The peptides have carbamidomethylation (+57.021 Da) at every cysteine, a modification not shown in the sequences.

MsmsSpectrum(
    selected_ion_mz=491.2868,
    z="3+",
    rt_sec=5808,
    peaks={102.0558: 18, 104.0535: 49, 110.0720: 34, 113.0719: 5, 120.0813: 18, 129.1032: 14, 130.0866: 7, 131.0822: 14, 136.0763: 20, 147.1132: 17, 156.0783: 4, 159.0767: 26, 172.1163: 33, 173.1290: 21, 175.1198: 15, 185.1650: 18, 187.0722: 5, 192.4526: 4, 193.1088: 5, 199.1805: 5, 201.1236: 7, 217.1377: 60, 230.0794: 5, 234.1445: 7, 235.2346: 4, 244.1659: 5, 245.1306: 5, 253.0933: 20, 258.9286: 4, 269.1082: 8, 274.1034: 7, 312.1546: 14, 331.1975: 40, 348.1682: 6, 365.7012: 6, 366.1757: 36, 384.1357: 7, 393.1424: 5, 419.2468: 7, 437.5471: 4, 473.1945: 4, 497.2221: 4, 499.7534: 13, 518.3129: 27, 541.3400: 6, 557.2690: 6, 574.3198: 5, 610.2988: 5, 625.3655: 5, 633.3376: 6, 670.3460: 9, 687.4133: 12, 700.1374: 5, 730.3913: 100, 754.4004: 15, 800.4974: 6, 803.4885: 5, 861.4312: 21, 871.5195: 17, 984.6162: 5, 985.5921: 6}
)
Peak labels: y1 147.1132, y2 234.1445, y3 331.1975, y5 574.3198, y6 687.4133, y7 800.4974, y8 871.5195, y9 984.6162, b2 159.0767, y1-18 129.1032, y1-17 130.0866, a2 131.0822, Imm-E 102.0558
Peptide call: TGESILALLKDPSK
P(correct): 0.99
Competing matches: nothing close
Theoretical neutral mass: 1470.8294 Da | Share of listed intensity explained: 22% | Bonds covered: 9 of 13 | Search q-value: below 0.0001 | Protein match: Dol-P-Man:Man(5)GlcNAc(2)-PP-Dol alpha-1,3-mannosyltransferase (Alg3, Q8K2A8) | Position in protein: 312-325 | Organism: Mus musculus | Neutral mass: 1470.839 Da

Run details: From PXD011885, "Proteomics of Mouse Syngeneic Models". The origin of the sample is Mus musculus. Proteolysis: trypsin. Tandem mass spectra were obtained on Q Exactive by means of HCD fragmentation.